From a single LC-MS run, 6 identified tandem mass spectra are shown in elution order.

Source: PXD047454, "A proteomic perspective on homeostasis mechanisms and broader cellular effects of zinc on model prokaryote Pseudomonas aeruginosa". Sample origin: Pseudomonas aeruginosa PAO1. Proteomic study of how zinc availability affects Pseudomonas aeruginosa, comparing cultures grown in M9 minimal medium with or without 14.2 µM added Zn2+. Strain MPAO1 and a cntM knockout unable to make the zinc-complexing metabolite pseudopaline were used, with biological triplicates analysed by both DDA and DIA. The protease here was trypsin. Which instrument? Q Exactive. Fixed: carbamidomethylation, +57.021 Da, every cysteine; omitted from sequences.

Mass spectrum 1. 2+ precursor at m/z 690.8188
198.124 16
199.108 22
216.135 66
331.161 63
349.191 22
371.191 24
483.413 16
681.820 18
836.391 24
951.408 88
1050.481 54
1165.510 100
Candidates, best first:
1. SKDVDDEKDAMK (very likely)
Mods: none; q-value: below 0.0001; Protein: Small ribosomal subunit protein bS1 (rpsA, Q9HZ71); Protein positions: 521-532; Stretches of unproven order: S1-K2, D6-D9, A10-K12
Matched peaks: 349.191 y3, 836.391 y7, 951.408 y8, 1050.481 y9, 1165.510 y10, 216.135 b2, 331.161 b3, 198.124 b2-H2O, 199.108 b2-NH3, 681.820 parent-H2O^2

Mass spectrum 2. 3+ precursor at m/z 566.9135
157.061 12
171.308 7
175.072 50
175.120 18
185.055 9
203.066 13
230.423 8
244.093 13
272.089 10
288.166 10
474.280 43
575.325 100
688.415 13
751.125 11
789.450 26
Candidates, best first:
1. DSSDNEDM(ox)TITGGGKR (very likely)
Mods: oxidation on M8; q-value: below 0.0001; Protein: Probable porin (PA3038, Q9HZH0); Protein positions: 184-199; Stretches of unproven order: D1-S2, S3-M8, G12-K15
Matched peaks: 175.120 y1, 474.280 y5, 575.325 y6, 288.166 y6^2, 688.415 y7, 789.450 y8, 203.066 b2, 185.055 b2-H2O, 272.089 b3-H2O, 175.072 a2, 244.093 internal NE

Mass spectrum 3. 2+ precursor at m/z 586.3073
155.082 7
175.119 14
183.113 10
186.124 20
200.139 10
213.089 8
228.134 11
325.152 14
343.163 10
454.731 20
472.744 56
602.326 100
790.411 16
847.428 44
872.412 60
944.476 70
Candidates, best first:
1. LNPGSTPATTGR (very likely)
Mods: none; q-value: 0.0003; Protein: Negative regulator of flagellin synthesis (flgM, Q9HYP5); Protein positions: 8-19; Stretches of unproven order: L1-N2, S5-T6, P7-G11
Matched peaks: 175.119 y1, 602.326 y6, 790.411 y8, 847.428 y9, 944.476 y10, 472.744 y10^2, 228.134 b2, 200.139 a2, 155.082 internal PG, 343.163 internal PGST

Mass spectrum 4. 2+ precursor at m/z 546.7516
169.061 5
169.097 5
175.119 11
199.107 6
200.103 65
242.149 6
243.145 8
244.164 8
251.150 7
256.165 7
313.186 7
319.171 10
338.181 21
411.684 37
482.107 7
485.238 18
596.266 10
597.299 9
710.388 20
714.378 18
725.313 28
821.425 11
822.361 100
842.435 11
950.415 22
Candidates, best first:
1. AAGAPEEEYR (near certain)
Mods: none; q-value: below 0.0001; Protein: UspA domain-containing protein (PA4352, Q9HW49); Protein positions: 131-140; Stretches of unproven order: none
Matched peaks: 175.119 y1, 338.181 y2, 596.266 y4, 725.313 y5, 822.361 y6, 411.684 y6^2, 950.415 y8, 200.103 b3, 169.097 internal AP

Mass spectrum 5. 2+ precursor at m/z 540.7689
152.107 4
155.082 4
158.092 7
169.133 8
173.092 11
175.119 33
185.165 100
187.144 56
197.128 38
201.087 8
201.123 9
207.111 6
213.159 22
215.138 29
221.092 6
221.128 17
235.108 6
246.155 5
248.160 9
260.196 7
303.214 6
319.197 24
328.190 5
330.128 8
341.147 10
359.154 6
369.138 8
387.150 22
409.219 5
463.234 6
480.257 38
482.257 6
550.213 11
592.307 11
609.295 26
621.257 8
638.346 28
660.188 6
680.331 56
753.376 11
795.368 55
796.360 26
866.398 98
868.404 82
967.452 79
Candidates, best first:
1. ITADAEAYAR (near certain)
Mods: none; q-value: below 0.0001; Protein: Band 7 domain-containing protein (PA1791, Q9I2V1); Protein positions: 359-368; Stretches of unproven order: none
Matched peaks: 175.119 y1, 246.155 y2, 409.219 y3, 480.257 y4, 609.295 y5, 680.331 y6, 795.368 y7, 866.398 y8, 967.452 y9, 215.138 b2, 158.092 y1-NH3, 463.234 y4-NH3, 197.128 b2-H2O, 187.144 a2, 155.082 internal TA-H2O, 173.092 internal TA, 201.087 internal AE, 207.111 internal AY-CO, 235.108 internal AY, 359.154 internal TADA, 387.150 internal ADAE
Another precursor seems to contribute: IVDDVGYATK/2 at m/z 540.78, with 213.159 b2, 248.160 y2, 319.197 y3, 482.257 y4, 638.346 y6, 753.376 y7, 868.404 y8

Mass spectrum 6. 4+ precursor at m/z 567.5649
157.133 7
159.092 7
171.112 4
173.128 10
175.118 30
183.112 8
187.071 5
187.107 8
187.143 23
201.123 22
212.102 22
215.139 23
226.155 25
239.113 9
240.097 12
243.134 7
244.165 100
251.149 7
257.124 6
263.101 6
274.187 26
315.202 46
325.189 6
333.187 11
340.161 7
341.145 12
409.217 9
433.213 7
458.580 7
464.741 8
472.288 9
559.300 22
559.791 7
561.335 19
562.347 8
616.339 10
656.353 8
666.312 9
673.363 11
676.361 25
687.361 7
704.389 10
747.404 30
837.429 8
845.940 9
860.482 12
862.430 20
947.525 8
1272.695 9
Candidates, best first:
1. QQTIKPDGKPNLSLADFVAPK (very likely)
Mods: none; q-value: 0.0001; Protein: Methionine synthase (metH, Q9I2Q2); Protein positions: 1038-1058; Stretches of unproven order: T3-L12, F17-V18, P20-K21
Matched peaks: 244.165 y2, 315.202 y3, 561.335 y5, 676.361 y6, 747.404 y7, 860.482 y8, 947.525 y9, 257.124 b2, 704.389 b13^2, 226.155 y2-H2O, 239.113 b2-H2O, 240.097 b2-NH3, 340.161 b3-H2O, 341.145 b3-NH3, 171.112 internal VA, 173.128 internal LS-CO, 183.112 internal LS-H2O, 187.071 internal AD, 187.143 internal TI-CO, 201.123 internal LS, 212.102 internal PN, 215.139 internal TI, 263.101 internal DF, 325.189 internal PNL